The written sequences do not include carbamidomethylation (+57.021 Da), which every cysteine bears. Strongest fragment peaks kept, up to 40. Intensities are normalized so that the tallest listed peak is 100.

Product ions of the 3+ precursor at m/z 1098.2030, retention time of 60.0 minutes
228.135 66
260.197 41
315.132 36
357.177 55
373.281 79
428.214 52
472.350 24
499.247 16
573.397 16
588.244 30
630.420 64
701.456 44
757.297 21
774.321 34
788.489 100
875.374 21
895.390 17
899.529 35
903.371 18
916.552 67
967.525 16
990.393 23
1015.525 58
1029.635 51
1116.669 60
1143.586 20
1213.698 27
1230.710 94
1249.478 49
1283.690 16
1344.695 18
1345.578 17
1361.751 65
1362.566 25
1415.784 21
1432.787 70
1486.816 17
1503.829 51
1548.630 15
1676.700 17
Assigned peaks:
m/z 228.135: b2
m/z 260.197: y2
m/z 315.132: GEQ internal
m/z 357.177: b3
m/z 373.281: y3
m/z 428.214: b4
m/z 472.350: y4
m/z 573.397: y5
m/z 588.244: b5
m/z 630.420: y6
m/z 701.456: y7
m/z 757.297: b6-NH3
m/z 774.321: b6
m/z 788.489: y8
m/z 875.374: b7
m/z 899.529: y9-NH3
m/z 916.552: y9
m/z 990.393: b8
m/z 1029.635: y10
m/z 1116.669: y11
m/z 1143.586: y23-NH3^2
m/z 1230.710: y12
m/z 1249.478: b11
m/z 1361.751: y13
m/z 1362.566: b12
m/z 1432.787: y14
m/z 1503.829: y15
m/z 1548.630: b14
m/z 1676.700: b15
What it could be:
* NLEACWTDGSDIGEQLAAMNSLQSAGTVLIK 0.99
Mods: only the fixed ones | Intensity explained: 85% | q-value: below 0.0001 | Source protein: Membrane protein (FRAAL4467, Q0RHC0) | Protein positions: 287-317 | Measured neutral mass: 3291.587 Da

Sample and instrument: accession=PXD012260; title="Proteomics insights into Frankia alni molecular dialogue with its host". The sample under study is from Frankia alni ACN14a. The sample: strain: ACN14a. Digestion was done with trypsin. MS/MS acquired on Q Exactive.